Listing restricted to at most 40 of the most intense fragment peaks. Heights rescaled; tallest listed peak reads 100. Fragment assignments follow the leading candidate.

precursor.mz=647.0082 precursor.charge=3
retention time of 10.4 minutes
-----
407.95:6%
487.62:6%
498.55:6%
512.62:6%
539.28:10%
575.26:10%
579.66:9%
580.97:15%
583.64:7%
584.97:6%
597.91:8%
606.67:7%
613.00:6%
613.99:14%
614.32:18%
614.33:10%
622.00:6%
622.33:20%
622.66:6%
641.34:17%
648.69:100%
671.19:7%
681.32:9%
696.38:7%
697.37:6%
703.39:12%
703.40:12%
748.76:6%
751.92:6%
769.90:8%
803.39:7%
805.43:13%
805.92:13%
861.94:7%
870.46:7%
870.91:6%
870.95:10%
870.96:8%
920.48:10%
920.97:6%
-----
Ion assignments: 613.99: y16^3 | 614.32: y16^3 isotope | 641.34: parent-17^3 | 696.38: y12^2 | 769.90: y13^2 | 805.43: y14^2 | 920.48: y16^2
Rank 1: VTEAFKRDTNSKKMNLG
Reliability: 90%
Molecular formula: C82H139N25O27S
Calculated mass: 1937.9993 Da
Error: +1.8 ppm
Taxon: Mus musculus
Stretches of unproven order: T2-E3, K6-G17

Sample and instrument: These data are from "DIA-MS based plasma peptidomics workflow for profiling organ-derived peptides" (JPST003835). The sample material stems from Mus musculus. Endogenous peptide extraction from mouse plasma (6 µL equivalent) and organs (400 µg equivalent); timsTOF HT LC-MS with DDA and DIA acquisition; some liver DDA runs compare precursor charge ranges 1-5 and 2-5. The sample: material: liver; extract: endogenous peptide extract. Keep in mind that nobody digested this sample with a protease before measuring it. Instrument = timsTOF HT.